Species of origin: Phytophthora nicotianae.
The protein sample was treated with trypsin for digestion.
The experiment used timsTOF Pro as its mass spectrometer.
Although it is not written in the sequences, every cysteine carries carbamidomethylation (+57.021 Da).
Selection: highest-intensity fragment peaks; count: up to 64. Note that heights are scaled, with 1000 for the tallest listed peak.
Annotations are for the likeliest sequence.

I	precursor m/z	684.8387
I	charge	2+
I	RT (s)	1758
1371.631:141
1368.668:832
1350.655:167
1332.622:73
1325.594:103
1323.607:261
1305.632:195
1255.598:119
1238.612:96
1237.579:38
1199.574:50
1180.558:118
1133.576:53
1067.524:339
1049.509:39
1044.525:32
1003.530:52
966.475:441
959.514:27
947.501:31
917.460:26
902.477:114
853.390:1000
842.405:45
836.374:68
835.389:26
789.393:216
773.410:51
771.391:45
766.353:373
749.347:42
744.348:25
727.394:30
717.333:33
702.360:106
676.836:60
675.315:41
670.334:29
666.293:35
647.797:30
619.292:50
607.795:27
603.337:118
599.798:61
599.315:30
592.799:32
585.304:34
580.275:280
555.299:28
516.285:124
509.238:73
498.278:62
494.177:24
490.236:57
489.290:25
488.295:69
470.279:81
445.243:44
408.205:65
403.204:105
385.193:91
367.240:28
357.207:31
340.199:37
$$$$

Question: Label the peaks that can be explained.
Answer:
385.19 → b4-H2O
403.20 → b4
445.24 → y4-CH4SO
498.28 → b5-H2O
509.24 → y4
516.29 → b5
580.28 → y5
585.30 → b6-H2O
619.29 → y11-H2O++
702.36 → y6-CH4SO
766.35 → y6
771.39 → b7-H2O
789.39 → b7
835.39 → y7-H2O
836.37 → y7-NH3
853.39 → y7
902.48 → y8-CH4SO
966.48 → y8
1049.51 → y9-H2O
1067.52 → y9
1180.56 → y10-H2O
1237.58 → y11-H2O
1255.60 → y11
1368.67 → precursor

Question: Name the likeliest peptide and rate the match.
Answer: LGMTISWATNM[Oxidation]K - confident, 99%

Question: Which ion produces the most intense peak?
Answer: The peak at m/z 853.390 is the ion y7, which here means the last 7 residues (SWATNMK), charge 1+.

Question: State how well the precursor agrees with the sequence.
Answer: Error +3.7 ppm vs. calculated m/z 684.8361.

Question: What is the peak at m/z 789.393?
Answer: Peak m/z 789.393 -> b7: the first 7 residues (LGMTISW), charge 1+.

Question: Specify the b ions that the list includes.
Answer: b4, b5 and b7.